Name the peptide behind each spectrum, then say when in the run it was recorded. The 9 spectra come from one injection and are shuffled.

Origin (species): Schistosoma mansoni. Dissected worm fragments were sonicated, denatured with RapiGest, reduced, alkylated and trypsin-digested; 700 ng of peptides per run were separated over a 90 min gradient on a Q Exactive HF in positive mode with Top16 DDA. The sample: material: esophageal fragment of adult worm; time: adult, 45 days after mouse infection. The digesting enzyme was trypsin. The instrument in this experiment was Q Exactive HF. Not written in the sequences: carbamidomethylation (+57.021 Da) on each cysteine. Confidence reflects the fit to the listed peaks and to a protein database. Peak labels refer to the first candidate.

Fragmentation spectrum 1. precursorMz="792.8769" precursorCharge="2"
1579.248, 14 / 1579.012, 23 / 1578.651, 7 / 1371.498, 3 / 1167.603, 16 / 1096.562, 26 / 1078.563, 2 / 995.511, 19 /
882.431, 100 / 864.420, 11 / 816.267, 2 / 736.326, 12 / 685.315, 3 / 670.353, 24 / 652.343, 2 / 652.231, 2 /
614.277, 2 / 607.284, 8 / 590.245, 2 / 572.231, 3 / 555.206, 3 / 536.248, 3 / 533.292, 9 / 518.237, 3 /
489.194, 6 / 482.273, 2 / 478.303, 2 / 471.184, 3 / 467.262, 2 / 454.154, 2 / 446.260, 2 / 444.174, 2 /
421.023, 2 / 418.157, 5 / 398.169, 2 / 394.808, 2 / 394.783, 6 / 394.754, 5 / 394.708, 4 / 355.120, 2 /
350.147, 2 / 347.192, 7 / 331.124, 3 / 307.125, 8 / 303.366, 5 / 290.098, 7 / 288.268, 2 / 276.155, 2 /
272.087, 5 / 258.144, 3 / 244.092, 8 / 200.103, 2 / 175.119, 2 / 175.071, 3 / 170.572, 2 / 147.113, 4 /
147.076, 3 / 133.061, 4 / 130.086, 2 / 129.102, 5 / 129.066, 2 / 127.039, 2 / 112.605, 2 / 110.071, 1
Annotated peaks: 110.071 (imm H) | 129.102 (y1-H2O) | 130.086 (y1-NH3) | 147.076 (a2) | 147.113 (y1) | 175.071 (b2) | 200.103 (internal-QA) | 244.092 (internal-DQ) | 258.144 (y2-H2O) | 272.087 (b3-H2O) | 276.155 (y2) | 290.098 (b3) | 331.124 (internal-SDQ) | 347.192 (y3) | 350.147 (internal-PDH) | 418.157 (b4) | 446.260 (y4) | 471.184 (b5-H2O) | 489.194 (b5) | 533.292 (y5) | 536.248 (internal-PDHSV) | 572.231 (b6-H2O) | 590.245 (b6) | 607.284 (internal-PDHSVA) | 652.343 (y6-H2O) | 670.353 (y6) | 685.315 (b7-H2O) | 864.420 (y8-H2O) | 882.431 (y8) | 995.511 (y9) | 1096.562 (y10) | 1167.603 (y11)
Proposed peptides:
* SSDQATLPDHSVAEK	almost certain, 99%
Eluted at 26.6 min

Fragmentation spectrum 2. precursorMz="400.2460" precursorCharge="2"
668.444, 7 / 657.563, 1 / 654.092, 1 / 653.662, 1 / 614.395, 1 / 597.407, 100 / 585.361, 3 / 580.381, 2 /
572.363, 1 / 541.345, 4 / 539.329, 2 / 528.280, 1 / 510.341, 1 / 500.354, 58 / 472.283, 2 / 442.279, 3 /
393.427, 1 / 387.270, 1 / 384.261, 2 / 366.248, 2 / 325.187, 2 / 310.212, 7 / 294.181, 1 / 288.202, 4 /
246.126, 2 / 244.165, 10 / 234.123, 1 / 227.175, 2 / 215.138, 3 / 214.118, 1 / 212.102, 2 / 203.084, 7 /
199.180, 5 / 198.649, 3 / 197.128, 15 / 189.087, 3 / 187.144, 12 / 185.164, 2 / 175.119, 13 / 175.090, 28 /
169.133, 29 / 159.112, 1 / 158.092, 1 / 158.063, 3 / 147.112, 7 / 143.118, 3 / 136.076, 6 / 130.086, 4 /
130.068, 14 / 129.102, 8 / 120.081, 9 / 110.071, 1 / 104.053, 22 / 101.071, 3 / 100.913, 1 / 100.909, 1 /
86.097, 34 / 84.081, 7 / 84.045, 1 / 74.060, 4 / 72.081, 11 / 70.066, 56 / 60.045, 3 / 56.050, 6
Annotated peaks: 70.066 (imm P) | 72.081 (imm V) | 86.097 (imm L/I) | 104.053 (imm M) | 158.092 (y1-NH3) | 169.133 (internal-PV-CO) | 175.090 (a2) | 175.119 (y1) | 197.128 (internal-PV) | 199.180 (internal-LI-CO) | 203.084 (b2) | 227.175 (internal-LI) | 288.202 (y2) | 310.212 (internal-PVL) | 384.261 (y3-NH3) | 500.354 (y4) | 580.381 (y5-NH3) | 597.407 (y5) | 668.444 (y6)
Proposed peptides:
* MAPVLIR	highly likely, 95%
Eluted at 40.3 min

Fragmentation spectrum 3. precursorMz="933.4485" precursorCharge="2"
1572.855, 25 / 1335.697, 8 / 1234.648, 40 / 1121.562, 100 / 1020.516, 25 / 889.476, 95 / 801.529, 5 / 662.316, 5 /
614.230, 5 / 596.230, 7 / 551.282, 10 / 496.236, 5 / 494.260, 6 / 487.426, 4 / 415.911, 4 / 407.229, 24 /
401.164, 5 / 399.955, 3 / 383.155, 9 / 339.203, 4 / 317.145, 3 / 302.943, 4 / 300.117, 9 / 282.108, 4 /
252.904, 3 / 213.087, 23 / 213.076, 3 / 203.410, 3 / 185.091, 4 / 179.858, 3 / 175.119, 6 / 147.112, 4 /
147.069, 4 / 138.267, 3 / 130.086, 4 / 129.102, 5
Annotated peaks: 129.102 (y1-H2O) | 130.086 (y1-NH3) | 147.112 (y1) | 185.091 (internal-SP) | 213.087 (internal-PD) | 282.108 (internal-SPD-H2O) | 300.117 (internal-SPD) | 339.203 (internal-PLQ) | 401.164 (internal-PDST) | 407.229 (y3) | 494.260 (y4) | 551.282 (y5) | 662.316 (y6-NH3) | 889.476 (y8) | 1020.516 (y9) | 1121.562 (y10) | 1234.648 (y11) | 1335.697 (y12)
Proposed peptides:
* SGSPDSTITMPLQGSPYK	almost certain, 99%
Eluted at 52.8 min

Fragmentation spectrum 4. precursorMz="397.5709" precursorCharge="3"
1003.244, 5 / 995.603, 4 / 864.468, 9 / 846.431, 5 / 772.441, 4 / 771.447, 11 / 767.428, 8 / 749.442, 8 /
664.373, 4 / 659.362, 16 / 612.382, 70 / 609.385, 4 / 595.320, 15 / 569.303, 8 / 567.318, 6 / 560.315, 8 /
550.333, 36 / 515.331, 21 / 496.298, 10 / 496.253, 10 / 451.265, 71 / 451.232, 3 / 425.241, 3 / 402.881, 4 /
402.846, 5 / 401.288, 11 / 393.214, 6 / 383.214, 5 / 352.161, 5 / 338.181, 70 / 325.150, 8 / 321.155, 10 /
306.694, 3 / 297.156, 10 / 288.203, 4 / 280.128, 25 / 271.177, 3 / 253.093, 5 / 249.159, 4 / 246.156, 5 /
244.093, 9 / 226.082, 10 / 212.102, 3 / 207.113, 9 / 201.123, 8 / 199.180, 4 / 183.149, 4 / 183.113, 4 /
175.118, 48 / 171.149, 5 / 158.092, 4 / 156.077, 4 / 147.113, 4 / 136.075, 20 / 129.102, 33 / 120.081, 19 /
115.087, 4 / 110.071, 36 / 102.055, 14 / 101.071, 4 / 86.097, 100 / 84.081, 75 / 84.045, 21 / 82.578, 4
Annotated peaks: 84.081 (imm K-NH3) | 86.097 (imm L/I) | 110.071 (imm H) | 158.092 (y1-NH3) | 175.118 (y1) | 271.177 (y2-NH3) | 288.203 (y2) | 306.694 (y5++) | 352.161 (internal-VDH) | 401.288 (y3) | 425.241 (b4-NH3) | 451.232 (internal-VVDH) | 515.331 (y4) | 612.382 (y5) | 749.442 (y6) | 864.468 (y7)
Proposed peptides:
* KVVDHPNIIR	almost certain, 99%
Eluted at 29.3 min

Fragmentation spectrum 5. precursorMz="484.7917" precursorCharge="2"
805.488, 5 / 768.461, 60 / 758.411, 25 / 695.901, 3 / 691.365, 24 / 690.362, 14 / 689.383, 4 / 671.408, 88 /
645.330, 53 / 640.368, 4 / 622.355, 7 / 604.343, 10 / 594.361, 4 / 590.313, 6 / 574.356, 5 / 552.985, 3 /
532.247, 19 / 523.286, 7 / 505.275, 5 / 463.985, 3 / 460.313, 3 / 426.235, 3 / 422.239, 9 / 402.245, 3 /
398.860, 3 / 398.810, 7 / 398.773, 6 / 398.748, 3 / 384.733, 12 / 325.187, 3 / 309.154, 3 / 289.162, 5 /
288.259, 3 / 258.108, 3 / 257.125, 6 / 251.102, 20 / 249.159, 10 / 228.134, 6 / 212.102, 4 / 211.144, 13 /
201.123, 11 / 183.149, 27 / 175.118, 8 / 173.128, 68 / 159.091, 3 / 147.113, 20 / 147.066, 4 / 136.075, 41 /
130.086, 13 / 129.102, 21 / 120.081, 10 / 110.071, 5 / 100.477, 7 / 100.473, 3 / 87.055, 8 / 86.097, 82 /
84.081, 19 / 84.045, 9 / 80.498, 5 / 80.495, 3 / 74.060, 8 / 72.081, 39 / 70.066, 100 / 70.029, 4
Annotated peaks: 70.066 (imm P) | 72.081 (imm V) | 74.060 (imm T) | 84.081 (imm K-NH3) | 86.097 (imm L/I) | 87.055 (imm N) | 129.102 (y1-H2O) | 130.086 (y1-NH3) | 147.113 (y1) | 173.128 (a2) | 183.149 (internal-LP-CO) | 201.123 (b2) | 211.144 (internal-LP) | 212.102 (internal-PN) | 228.134 (internal-NL) | 309.154 (internal-PPN) | 325.187 (internal-PNL) | 384.733 (y7++) | 422.239 (internal-LPPN) | 426.235 (internal-PNLT) | 460.313 (y4) | 523.286 (internal-PPNLT) | 574.356 (y5) | 594.361 (a6) | 604.343 (b6-H2O) | 622.355 (b6) | 671.408 (y6) | 768.461 (y7)
Proposed peptides:
* SLPPNLTVK	almost certain, 99%
Eluted at 38.8 min

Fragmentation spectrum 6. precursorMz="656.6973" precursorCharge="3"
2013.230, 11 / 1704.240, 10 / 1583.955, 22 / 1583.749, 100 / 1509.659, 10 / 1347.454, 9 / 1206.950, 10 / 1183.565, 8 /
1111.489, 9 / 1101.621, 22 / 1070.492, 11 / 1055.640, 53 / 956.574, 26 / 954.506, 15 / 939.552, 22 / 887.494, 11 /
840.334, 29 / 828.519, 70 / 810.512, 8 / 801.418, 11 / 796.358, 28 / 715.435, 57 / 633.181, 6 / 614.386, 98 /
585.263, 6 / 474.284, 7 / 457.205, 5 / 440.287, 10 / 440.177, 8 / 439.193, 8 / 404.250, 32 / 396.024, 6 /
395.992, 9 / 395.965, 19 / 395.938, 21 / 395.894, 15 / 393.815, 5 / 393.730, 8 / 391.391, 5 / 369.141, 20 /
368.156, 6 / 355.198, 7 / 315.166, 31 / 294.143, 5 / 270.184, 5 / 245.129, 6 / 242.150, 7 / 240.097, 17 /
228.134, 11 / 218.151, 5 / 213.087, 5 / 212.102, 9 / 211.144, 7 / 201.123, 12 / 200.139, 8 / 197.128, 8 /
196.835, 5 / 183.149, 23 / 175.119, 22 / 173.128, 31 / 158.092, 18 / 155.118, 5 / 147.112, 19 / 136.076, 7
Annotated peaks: 147.112 (y1) | 173.128 (internal-TV-CO) | 183.149 (internal-PI-CO) | 200.139 (internal-VQ-CO) | 201.123 (internal-TV) | 211.144 (internal-PI) | 228.134 (internal-VQ) | 240.097 (b2-NH3) | 242.150 (internal-QL) | 355.198 (internal-PISG) | 368.156 (b3-H2O) | 369.141 (b3-NH3) | 404.250 (y4) | 439.193 (b4-H2O) | 440.177 (b4-NH3) | 440.287 (internal-VVQL) | 457.205 (b4) | 585.263 (b5) | 614.386 (y6) | 715.435 (y7) | 796.358 (b7-H2O) | 810.512 (y8-H2O) | 828.519 (y8) | 939.552 (y9-NH3) | 956.574 (y9) | 1055.640 (y10)
Proposed peptides:
* QQEAQQTVVQLTPISGLK	almost certain, 99%
Eluted at 57.0 min

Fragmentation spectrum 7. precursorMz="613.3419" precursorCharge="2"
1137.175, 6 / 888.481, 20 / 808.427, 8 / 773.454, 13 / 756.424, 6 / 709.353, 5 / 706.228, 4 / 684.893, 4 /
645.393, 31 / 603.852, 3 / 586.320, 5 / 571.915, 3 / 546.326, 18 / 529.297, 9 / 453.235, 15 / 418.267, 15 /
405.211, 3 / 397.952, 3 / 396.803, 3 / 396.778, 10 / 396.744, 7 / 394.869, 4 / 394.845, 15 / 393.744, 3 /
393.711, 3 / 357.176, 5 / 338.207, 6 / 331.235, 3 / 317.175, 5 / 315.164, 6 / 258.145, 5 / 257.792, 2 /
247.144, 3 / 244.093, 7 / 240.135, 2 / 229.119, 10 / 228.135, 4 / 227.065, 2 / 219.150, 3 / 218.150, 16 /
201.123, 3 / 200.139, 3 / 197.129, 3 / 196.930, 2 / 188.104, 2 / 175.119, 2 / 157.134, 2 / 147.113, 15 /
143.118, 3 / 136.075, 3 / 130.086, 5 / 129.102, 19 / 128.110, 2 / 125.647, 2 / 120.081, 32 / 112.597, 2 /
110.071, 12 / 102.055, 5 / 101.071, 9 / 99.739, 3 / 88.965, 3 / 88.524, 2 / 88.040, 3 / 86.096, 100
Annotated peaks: 86.096 (imm L/I) | 88.040 (imm D) | 101.071 (imm Q) | 129.102 (y1-H2O) | 130.086 (y1-NH3) | 147.113 (y1) | 197.129 (a2) | 200.139 (y2-H2O) | 201.123 (y2-NH3) | 218.150 (y2) | 228.135 (internal-QV) | 229.119 (internal-LD) | 244.093 (internal-DQ) | 315.164 (internal-VQS) | 331.235 (y3) | 338.207 (b3) | 357.176 (internal-LDQ) | 418.267 (y4) | 453.235 (b4) | 529.297 (y5-NH3) | 546.326 (y5) | 645.393 (y6) | 756.424 (y7-NH3) | 773.454 (y7) | 808.427 (b7) | 888.481 (y8)
Proposed peptides:
* (pyro)-QLLDQVQSIAK	almost certain, 99%
Eluted at 67.9 min

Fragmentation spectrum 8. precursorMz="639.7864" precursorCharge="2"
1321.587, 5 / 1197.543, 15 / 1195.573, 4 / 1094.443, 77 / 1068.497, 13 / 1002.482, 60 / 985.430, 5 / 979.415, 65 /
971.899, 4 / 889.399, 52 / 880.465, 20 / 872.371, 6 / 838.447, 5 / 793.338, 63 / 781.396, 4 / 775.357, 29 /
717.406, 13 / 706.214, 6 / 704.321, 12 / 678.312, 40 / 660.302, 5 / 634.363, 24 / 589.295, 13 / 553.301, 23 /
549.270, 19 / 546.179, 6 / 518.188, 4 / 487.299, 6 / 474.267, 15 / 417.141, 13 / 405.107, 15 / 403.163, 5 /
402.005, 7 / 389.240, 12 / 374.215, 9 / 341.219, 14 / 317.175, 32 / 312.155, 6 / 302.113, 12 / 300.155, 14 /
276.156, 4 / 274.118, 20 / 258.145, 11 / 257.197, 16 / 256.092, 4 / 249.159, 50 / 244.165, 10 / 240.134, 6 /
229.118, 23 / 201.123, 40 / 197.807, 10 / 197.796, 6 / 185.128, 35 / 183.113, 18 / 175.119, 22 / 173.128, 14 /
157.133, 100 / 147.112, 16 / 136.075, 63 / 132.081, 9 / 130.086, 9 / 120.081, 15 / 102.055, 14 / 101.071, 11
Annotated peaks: 102.055 (imm E) | 130.086 (y1-NH3) | 147.112 (y1) | 157.133 (a2) | 185.128 (b2) | 258.145 (y2-H2O) | 276.156 (y2) | 300.155 (b3) | 389.240 (y3) | 403.163 (internal-ECL) | 405.107 (internal-DEC) | 417.141 (internal-DWD) | 518.188 (internal-DECL) | 546.179 (internal-DWDE) | 549.270 (y4) | 660.302 (y5-H2O) | 678.312 (y5) | 793.338 (y6) | 979.415 (y7) | 1094.443 (y8)
Proposed peptides:
* ALDWDECLEK	almost certain, 99%
Likely interfering peptide: YLLNADDLADR [z=2] - 175.119 (y1) | 474.267 (y4) | 589.295 (y5) | 704.321 (y6) | 775.357 (y7) | 889.399 (y8) | 1002.482 (y9)
Eluted at 52.5 min

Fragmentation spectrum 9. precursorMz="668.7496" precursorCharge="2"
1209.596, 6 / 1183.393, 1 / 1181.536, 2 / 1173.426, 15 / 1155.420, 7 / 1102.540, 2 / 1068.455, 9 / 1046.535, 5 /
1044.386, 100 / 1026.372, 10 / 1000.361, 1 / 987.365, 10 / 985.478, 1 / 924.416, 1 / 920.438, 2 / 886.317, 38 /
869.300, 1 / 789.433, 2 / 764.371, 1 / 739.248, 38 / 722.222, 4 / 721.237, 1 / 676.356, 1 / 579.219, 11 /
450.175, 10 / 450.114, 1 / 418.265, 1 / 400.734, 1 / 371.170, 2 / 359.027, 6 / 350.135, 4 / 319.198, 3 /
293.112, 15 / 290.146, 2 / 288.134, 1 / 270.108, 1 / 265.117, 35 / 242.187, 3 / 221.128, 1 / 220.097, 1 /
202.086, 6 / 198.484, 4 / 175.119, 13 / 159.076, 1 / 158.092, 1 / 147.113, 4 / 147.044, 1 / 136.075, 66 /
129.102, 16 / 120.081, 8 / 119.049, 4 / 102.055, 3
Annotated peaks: 102.055 (imm E) | 120.081 (imm F) | 136.075 (imm Y) | 158.092 (y1-NH3) | 159.076 (internal-GT) | 175.119 (y1) | 265.117 (a2) | 290.146 (y2) | 293.112 (b2) | 350.135 (b3) | 450.175 (y3) | 579.219 (y4) | 721.237 (y5-H2O) | 722.222 (y5-NH3) | 739.248 (y5) | 886.317 (y6) | 987.365 (y7) | 1026.372 (y8-H2O) | 1044.386 (y8) | 1155.420 (y9-H2O) | 1173.426 (y9)
Proposed peptides:
* YEGTFCECDR	almost certain, 99%
Likely interfering peptide: KYEQLEEVTAK [z=2] - 147.113 (y1) | 319.198 (y3) | 418.265 (y4) | 789.433 (y7) | 920.438 (b7) | 1046.535 (y9) | 1209.596 (y10)
Eluted at 31.7 min